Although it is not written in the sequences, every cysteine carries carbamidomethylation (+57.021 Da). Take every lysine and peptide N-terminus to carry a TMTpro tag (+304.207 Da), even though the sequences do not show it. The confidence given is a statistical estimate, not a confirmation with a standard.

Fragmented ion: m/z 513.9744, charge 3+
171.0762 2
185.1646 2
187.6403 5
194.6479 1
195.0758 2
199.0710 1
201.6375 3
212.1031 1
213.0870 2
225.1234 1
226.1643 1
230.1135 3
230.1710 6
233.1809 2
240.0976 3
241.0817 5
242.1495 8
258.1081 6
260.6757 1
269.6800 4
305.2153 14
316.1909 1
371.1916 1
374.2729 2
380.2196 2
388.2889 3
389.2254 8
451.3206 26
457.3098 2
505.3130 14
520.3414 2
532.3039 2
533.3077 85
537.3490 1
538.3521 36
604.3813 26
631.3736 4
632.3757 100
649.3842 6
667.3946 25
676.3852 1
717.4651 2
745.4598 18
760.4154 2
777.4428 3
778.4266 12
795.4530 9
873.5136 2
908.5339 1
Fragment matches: 632.3757 b3+, 533.3077 b2+, 538.3521 y2+, 451.3206 y1+, 604.3813 a3+, 667.3946 y3+, 745.4598 b4+, 505.3130 a2+, 305.2153 tag ion, 778.4266 y4-NH3+, 795.4530 y4+, 389.2254 y4-H2O++, 242.1495 int. IQ, 649.3842 y3-H2O+, 258.1081 int. QE, 269.6800 y2++, 240.0976 int. QE-H2O, 777.4428 y4-H2O+, 230.1135 int. QE-CO, 717.4651 a4+, 380.2196 y7+++, 873.5136 b5+, 520.3414 y2-H2O+, 374.2729 a1+, 226.1643 y1++, 908.5339 y5+, 260.6757 y2-H2O++, 371.1916 int. IQE
Best match: PMVIQESK
Assignment confidence: 0.99
Calculated monoisotopic mass: 1538.8987 Da; Precursor error: +1.7 ppm; Intensity explained: 89%; Bond coverage: 7 of 7; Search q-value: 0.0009; Protein match: Claspin (CLSPN, Q9HAW4); Residues: 1225-1232; Organism: Homo sapiens; Residues the ladder does not order: none

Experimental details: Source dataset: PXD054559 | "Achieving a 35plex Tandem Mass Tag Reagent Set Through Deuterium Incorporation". In terms of species, the sample is from Homo sapiens. The sample: material: cells. Digestion of the proteins employed trypsin. Note that fragmentation was by HCD.